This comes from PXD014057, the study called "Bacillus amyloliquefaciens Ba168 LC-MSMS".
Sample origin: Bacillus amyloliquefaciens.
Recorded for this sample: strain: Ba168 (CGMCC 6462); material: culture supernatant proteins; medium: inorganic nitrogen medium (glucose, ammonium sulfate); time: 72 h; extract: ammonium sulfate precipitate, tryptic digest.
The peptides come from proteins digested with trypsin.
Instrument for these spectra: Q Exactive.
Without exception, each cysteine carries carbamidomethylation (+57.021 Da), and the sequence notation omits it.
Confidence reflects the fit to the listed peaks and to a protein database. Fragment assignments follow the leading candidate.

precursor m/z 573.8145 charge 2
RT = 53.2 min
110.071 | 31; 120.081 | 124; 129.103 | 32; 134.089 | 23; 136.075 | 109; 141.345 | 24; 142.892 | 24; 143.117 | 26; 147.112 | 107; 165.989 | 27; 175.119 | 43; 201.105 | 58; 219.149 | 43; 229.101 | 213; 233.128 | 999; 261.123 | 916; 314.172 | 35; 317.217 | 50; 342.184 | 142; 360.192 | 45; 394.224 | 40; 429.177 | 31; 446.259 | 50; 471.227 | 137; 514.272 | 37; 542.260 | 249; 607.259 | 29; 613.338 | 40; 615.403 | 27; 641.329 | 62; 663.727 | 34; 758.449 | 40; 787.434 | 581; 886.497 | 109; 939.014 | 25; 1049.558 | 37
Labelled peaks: 147.112 (y1) | 317.217 (y3) | 446.259 (y4) | 787.434 (y7) | 394.224 (y7++) | 886.497 (y8) | 1049.558 (y9) | 261.123 (b2) | 360.192 (b3) | 129.103 (y1-H2O) | 342.184 (b3-H2O) | 233.128 (a2) | 201.105 (PM-CO internal) | 229.101 (PM internal) | 314.172 (IEA internal) | 471.227 (PMIE internal) | 542.260 (PMIEA internal) | 641.329 (PMIEAV internal) | 136.075 (Imm-Y)
Rank 1: PYVPMIEAVK
Posterior probability: 99%
Close rivals: none
Elemental formula: C54H87N11O14S; Backbone bonds with an ion: 6 of 9; Measured neutral mass: 1145.614 Da; Order not fixed by the main ion series: P4-I6, A8-V9